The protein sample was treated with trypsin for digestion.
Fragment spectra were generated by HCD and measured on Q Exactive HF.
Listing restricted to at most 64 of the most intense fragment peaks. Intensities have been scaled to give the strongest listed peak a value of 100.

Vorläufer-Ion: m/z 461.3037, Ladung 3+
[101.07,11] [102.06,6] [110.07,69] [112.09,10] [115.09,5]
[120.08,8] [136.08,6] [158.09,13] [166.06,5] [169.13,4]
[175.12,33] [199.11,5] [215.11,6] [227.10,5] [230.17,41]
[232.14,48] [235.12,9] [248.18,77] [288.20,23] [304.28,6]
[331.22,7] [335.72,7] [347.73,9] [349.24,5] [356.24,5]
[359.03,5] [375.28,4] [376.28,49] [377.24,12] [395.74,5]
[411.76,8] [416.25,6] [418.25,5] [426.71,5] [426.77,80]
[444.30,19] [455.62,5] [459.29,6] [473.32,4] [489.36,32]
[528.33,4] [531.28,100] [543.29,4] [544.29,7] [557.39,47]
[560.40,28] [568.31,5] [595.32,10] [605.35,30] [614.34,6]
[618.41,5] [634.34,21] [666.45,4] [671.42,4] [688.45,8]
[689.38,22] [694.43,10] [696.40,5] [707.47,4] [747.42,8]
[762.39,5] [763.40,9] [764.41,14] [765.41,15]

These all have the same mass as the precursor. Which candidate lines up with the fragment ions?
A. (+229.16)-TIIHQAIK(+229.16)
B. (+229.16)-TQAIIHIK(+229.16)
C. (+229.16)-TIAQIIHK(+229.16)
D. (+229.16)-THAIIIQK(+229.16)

The answer is A.

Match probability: 0.99
Peak assignments: y1+ 376.28; y2+ 489.36; y3+ 560.40; y4+ 688.45; b1+ 331.22; b2+ 444.30; b3+ 557.39; b4++ 347.73; b5++ 411.76; y4-NH3+ 671.42; precursor-NH3+++ 455.62; imm. Q 101.07; imm. H 110.07; tag ion 230.17